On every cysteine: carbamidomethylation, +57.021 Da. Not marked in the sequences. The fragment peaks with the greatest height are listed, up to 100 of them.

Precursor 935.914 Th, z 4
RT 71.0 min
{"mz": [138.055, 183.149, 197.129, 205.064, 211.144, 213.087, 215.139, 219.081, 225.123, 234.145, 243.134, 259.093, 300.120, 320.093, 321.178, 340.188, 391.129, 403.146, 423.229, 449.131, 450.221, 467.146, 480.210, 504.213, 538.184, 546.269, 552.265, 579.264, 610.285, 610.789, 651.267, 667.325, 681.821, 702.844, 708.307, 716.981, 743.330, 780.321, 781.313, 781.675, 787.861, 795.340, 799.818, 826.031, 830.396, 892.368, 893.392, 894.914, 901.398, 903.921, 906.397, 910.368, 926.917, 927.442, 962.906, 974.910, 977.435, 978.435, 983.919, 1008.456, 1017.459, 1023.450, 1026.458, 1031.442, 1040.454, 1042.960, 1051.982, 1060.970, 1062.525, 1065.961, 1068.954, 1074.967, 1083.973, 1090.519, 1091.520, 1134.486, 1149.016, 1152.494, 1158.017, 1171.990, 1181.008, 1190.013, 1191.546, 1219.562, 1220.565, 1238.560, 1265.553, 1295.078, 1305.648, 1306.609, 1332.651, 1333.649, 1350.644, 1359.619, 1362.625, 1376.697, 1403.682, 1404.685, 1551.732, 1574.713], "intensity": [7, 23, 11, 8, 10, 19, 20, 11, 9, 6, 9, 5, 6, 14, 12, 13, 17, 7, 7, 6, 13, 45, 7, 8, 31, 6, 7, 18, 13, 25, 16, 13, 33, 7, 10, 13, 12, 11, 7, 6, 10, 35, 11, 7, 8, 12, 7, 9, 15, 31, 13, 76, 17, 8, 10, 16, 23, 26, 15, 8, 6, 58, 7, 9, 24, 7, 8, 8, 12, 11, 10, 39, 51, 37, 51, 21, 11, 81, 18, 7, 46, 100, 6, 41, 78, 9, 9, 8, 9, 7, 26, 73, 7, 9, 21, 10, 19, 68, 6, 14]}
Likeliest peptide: ELGSEEESSKDRLDEDM[+15.9949]LSPDPIELDSEEESSK - 0.90
Mods: oxidation on M17
Elemental formula: C151H242N38O70S
Monoisotopic mass: 3739.6266 Da
Bond coverage: 15 of 32
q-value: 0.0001
Protein's organism: Pisum sativum
Order not fixed by the main ion series: E1-L2, G3-M17, P20-D21, S32-K33
Labelled peaks:
183.149	internal-PI-28
211.144	internal-PI
213.087	internal-PD
215.139	a2
225.123	b2-18
234.145	y2
243.134	b2
259.093	internal-EE
300.120	internal-SPD
321.178	y3
340.188	internal-PIE
403.146	internal-GSEE
450.221	y4
552.265	internal-PDPIE
579.264	y5
681.821	y12(2+)
708.307	y6
787.861	y14(2+)
795.340	y7
826.031	b22(3+)
901.398	b16-18(2+)
910.368	y8
974.910	b17-18(2+)
983.919	b17(2+)
1023.450	y9
1031.442	b18-18(2+)
1040.454	b18(2+)
1074.967	b19-18(2+)
1083.973	b19(2+)
1134.486	y10-18
1152.494	y10
1181.008	b21-18(2+)
1190.013	b21(2+)
1295.078	b23(2+)
1359.619	b24(2+)
1362.625	y12
1574.713	y14
Likely also present: GAVERDDYALELAM[+15.9949]GDE/2 at m/z 935.41, with y4 467.146, y5 538.184, y6 651.267, b7 743.330, y8 893.392, b8 906.397, b9 977.435, b10 1090.519, b11 1219.562, b12 1332.651, b13 1403.682

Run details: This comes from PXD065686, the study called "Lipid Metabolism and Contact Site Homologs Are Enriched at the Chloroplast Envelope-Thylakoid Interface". The specimen is from Lathyrus oleraceus. Sample details: material: chloroplast membrane fraction; extract: sucrose gradient membrane fraction, in-gel tryptic digest. Protease for the digest: trypsin. What were the spectra measured on? Orbitrap Eclipse.